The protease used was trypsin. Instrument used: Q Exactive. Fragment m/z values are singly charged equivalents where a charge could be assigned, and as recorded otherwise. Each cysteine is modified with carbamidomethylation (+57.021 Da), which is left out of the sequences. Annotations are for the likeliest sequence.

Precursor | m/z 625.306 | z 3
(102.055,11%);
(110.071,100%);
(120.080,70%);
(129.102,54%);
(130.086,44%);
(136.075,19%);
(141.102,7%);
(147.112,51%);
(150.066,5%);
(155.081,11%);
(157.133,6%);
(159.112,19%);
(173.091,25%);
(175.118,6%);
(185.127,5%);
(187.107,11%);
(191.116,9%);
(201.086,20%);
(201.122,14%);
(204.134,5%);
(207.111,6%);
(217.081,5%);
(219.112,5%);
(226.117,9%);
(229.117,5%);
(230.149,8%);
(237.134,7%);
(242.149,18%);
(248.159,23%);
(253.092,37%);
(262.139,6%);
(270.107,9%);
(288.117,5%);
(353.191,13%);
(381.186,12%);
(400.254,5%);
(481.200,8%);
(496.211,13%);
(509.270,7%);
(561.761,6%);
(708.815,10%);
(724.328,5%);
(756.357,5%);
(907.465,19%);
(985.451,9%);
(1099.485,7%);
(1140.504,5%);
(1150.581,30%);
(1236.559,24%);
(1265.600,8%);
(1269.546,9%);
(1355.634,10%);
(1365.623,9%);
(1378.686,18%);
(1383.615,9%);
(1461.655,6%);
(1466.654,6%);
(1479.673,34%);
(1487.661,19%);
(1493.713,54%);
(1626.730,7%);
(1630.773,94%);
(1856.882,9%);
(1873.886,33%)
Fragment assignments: y1+ +K (147.112) | y2+ +T (248.159) | y4+ +NF (509.270) | y10+ (1150.581) | y11+ +D (1265.600) | y12+ +I (1378.686) | y13+ +D (1493.713) | y14+ +H (1630.773) | b4+ (381.186) | b5+ +D (496.211) | b7+ +ID (724.328) | b13+ (1365.623) | b14+ +N (1479.673) | b15+ +F (1626.730) | y1-H2O+ (129.102) | y1-NH3+ (130.086) | y2-H2O+ (230.149) | b3-H2O+ (226.117) | b14-H2O+ (1461.655) | a4+ (353.191) | prec+ (1873.886) | internal AL-CO (157.133) | internal SV-CO (159.112) | internal AL (185.127) | internal SV (187.107) | internal DI-CO (201.122) | internal DI (229.117) | internal VH (237.134) | internal HD (253.092) | internal HDID (481.200) | H immonium (110.071) | F immonium (120.080)
Sequence: GSVHDIDAALRDDNFTK
Confidence: confident
Molecular formula: C79H124N24O29; Share of listed intensity explained: 71%; Bonds covered: 9 of 16; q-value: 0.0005